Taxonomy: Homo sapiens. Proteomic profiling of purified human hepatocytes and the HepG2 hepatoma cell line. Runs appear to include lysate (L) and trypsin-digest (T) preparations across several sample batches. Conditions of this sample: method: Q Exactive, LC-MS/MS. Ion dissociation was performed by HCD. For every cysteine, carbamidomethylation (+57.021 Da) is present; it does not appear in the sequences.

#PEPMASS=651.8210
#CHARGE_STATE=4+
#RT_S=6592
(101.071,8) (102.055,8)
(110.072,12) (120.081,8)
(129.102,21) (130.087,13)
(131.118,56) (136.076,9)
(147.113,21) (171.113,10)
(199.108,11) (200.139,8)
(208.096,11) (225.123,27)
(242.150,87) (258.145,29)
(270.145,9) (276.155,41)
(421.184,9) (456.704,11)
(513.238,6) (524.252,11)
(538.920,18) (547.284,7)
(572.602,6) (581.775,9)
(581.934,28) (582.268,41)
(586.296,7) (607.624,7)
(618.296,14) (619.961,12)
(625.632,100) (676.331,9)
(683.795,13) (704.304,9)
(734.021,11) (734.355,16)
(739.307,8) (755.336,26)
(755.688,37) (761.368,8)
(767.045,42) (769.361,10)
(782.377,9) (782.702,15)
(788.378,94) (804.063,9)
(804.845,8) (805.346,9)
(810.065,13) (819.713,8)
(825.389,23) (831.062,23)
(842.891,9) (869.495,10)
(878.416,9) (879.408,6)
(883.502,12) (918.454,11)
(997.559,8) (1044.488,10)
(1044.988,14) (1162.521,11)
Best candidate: LQVTVRDAINQGM(ox)DEELERDEK - 99%
Modifications: oxidation on M13; Elemental formula: C106H178N32O42S; Calculated mass: 2603.2497 Da; Explained intensity: 40%; Protein match: Pyruvate dehydrogenase E1 component subunit beta, mitochondrial (PDHB, P11177); Position in protein: 31-52
Labelled peaks: 101.07 -> immonium Q; 102.06 -> immonium E; 129.10 -> y1-H2O; 130.09 -> y1-NH3; 147.11 -> y1; 225.12 -> b2-NH3; 242.15 -> b2; 258.15 -> y2-H2O; 276.16 -> y2; 524.25 -> y8++; 547.28 -> y4; 676.33 -> y5; 683.80 -> y11++; 739.31 -> y12-NH3++; 788.38 -> y20+++; 804.85 -> y13++; 805.35 -> y13++ 13C; 831.06 -> y21+++; 883.50 -> b8; 918.45 -> y7; 1162.52 -> y9